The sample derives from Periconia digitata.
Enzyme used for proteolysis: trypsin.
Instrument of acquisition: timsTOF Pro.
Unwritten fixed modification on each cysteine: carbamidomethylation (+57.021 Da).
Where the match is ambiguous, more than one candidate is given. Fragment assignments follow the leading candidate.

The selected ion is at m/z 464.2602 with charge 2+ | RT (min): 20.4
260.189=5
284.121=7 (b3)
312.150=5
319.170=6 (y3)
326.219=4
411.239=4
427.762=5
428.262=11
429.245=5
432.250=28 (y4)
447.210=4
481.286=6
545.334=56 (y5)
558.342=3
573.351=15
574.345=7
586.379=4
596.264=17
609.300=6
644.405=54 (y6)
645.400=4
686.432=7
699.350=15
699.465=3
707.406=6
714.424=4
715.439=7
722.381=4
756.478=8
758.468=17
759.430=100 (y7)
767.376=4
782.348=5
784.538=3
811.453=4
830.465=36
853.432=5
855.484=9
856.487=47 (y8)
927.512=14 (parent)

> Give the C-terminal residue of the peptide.
Arginine, R.

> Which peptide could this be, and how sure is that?
APDVLLGSR
Match probability: 0.99

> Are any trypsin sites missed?
None.

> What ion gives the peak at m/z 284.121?
The ion b3 accounts for m/z 284.121: the first 3 residues (APD), charge 1+.

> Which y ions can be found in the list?
y3, y4, y5, y6, y7 and y8.

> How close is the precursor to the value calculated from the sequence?
Computed m/z 464.2665, giving -13.7 ppm error.